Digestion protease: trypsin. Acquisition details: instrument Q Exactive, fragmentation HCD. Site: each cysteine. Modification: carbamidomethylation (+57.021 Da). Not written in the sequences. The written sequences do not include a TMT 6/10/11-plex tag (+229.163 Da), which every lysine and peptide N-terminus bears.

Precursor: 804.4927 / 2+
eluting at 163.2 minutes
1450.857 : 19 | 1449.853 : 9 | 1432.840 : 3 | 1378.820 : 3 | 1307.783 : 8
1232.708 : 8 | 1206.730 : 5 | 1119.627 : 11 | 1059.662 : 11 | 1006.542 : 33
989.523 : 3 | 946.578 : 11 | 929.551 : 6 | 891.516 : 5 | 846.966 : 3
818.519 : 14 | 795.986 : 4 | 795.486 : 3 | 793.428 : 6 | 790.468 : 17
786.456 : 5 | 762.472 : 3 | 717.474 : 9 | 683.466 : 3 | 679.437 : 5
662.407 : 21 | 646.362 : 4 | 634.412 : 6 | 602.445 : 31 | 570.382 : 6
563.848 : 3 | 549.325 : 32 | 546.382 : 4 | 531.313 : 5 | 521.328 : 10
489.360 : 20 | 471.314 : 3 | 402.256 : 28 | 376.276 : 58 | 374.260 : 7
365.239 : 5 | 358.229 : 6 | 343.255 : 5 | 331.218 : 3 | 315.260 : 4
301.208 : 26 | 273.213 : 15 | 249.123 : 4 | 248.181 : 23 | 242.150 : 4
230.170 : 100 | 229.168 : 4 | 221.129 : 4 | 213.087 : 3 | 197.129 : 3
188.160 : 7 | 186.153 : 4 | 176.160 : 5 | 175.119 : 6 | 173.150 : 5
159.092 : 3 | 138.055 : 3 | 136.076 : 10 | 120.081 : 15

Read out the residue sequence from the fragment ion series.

Neutral mass 1606.971 Da (precursor m/z 804.4927, 2+).

Stepping through the y ions from the C-terminus, beginning from water plus a proton (19.018):
y1 376.276: +357.258 = K(+229.16)
y2 489.360: +113.084 = L/I
y3 602.445: +113.085 = L/I
y4 717.474: +115.029 = D
y5 818.519: +101.045 = T
y6 946.578: +128.059 = Q
y7 1059.662: +113.084 = L/I
y8 1206.730: +147.068 = F
y9 1307.783: +101.053 = T
Taking the last y ion from MH+ leaves 300.20 = A with the terminal +229.16

From a start of one proton (1.007), the b ions read from the N-terminal end:
b1 301.208: +300.201 = A with the terminal +229.16
b2 402.256: +101.048 = T
b3 549.325: +147.069 = F
b4 662.407: +113.082 = L/I
b5 790.468: +128.061 = Q
b6 891.516: +101.048 = T
b7 1006.542: +115.026 = D
b8 1119.627: +113.085 = L/I
b9 1232.708: +113.081 = L/I
MH+ less water exceeds the last b ion by 357.26, corresponding to K(+229.16)

The match is ATFLQTDLLK (calculated mass 1606.970 Da). Caveat: nothing in these steps tells L from I.

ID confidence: 99%
Peak labels: tag ion = 230.170 | y1 = 376.276 | b7 = 1006.542 | b3 = 549.325 | y3 = 602.445 | b2 = 402.256 | b1 = 301.208 | b4 = 662.407 | y2 = 489.360 | b5 = 790.468 | imm. F = 120.081 | a1 = 273.213 | y5 = 818.519 | b8 = 1119.627 | y6 = 946.578 | y7 = 1059.662 | a3 = 521.328 | y4 = 717.474 | b9 = 1232.708 | y9 = 1307.783 | a2 = 374.260 | y6-NH3 = 929.551 | a4 = 634.412 | y8 = 1206.730 | b6 = 891.516 | b3-H2O = 531.313 | TF internal = 249.123 | LQ internal = 242.150 | parent-NH3^2 = 795.986 | TF-CO internal = 221.129 | a5 = 762.472 | parent-H2O^2 = 795.486 | b7-NH3 = 989.523